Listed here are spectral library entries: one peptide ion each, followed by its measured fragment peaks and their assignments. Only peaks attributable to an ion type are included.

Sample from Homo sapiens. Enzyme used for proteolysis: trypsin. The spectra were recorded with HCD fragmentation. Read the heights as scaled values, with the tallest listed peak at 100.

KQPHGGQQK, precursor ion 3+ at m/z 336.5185
<peaks>
1. 129.103;100.0 y1-H2O
2. 330.842;43.3 p-NH3³⁺
3. 110.072;38.9 immonium H
4. 517.274;32.0 y5
5. 240.134;29.1 b2-NH3
6. 327.668;26.5 y6²⁺
7. 431.715;25.1 y8-NH3²⁺
8. 130.087;21.8 y1-NH3
9. 431.220;21.4 b8²⁺
10. 101.072;19.6 immonium Q
11. 147.113;19.4 y1
12. 367.191;18.1 b7²⁺
13. 376.197;16.0 y7²⁺
14. 237.627;14.0 b4-NH3²⁺
15. 358.677;13.7 b7-NH3²⁺
16. 235.120;13.2 int(PH)
17. 258.144;12.4 y2-NH3
18. 303.162;11.6 b6²⁺
19. 654.332;9.7 y6
20. 422.708;8.3 b8-NH3²⁺
21. 207.124;7.9 int(PH-CO)
22. 246.141;7.9 b4²⁺
23. 477.224;7.2 int(PHGGQ)
24. 243.110;6.9 int(GGQ)
25. 500.246;6.9 y5-NH3
26. 257.161;6.5 b2
27. 239.151;6.3 b2-H2O
</peaks>
Reliability: 99%

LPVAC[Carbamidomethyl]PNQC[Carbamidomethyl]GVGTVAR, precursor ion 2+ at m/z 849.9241
<peaks>
1. 1158.566;100.0 y11
2. 211.144;76.6 b2
3. 268.167;45.9 int(PVA)
4. 1318.594;34.6 y12
5. 1389.624;34.6 y13
6. 183.149;33.5 a2
7. 310.214;31.3 b3
8. 169.134;31.2 int(PV-CO)
9. 197.129;29.3 int(PV)
10. 381.249;28.3 b4
11. 175.119;26.1 y1
12. 579.790;18.2 y11²⁺
13. 353.254;12.7 a4
14. 428.196;11.8 int(PVAC[Carbamidomethyl])
15. 503.291;11.5 y5
16. 513.284;11.5 a5
17. 232.075;8.3 int(AC[Carbamidomethyl])
18. 133.043;7.1 immonium C(cam)
19. 541.279;6.9 b5
20. 659.380;6.5 y7
21. 246.156;6.0 y2
</peaks>
Reliability: 99%

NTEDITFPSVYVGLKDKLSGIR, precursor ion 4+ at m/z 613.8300
<peaks>
1. 120.081;100.0 immonium F
2. 136.076;48.7 immonium Y
3. 175.119;35.8 y1
4. 1086.662;30.1 y10
5. 816.477;29.2 y15²⁺
6. 788.461;24.5 y7
7. 767.949;23.2 y14²⁺
8. 674.898;22.4 y12²⁺
9. 673.433;22.3 y6
10. 201.123;21.7 int(LS)
11. 102.055;21.4 immonium E
12. 543.834;20.4 y10²⁺
13. 216.097;18.8 b2
14. 187.144;16.3 int(IT-CO)
15. 916.554;16.0 y8
16. 185.092;14.9 int(PS)
17. 593.366;14.7 y11²⁺
18. 724.437;13.0 y13²⁺
19. 215.138;12.9 int(IT)
20. 167.081;12.3 int(PS-H2O)
21. 432.257;12.0 y4
22. 1185.727;12.0 y11
23. 545.337;11.7 y5
</peaks>
Reliability: 99%

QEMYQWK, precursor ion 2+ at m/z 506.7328
<peaks>
1. 136.076;100.0 immonium Y
2. 497.726;68.2 p-H2O²⁺
3. 333.192;66.4 y2
4. 624.314;57.2 y4
5. 129.102;42.6 y1-H2O
6. 147.113;42.2 y1
7. 104.053;40.9 immonium M
8. 755.354;37.9 y5
9. 662.260;35.2 b5-H2O
10. 444.225;33.6 y3-NH3
11. 159.092;33.5 immonium W
12. 130.087;26.8 y1-NH3
13. 443.241;23.5 y3-H2O
14. 461.250;18.7 y3
15. 240.098;18.3 b2-H2O
16. 241.081;18.2 b2-NH3
17. 292.130;17.4 int(YQ)
18. 101.072;16.7 a1
19. 372.120;15.5 b3-NH3
20. 534.199;14.8 b4-H2O
21. 230.114;13.6 a2
22. 371.138;13.5 b3-H2O
23. 102.055;13.4 immonium E
24. 423.168;11.3 int(MYQ)
25. 884.397;9.5 y6
</peaks>
Reliability: 99%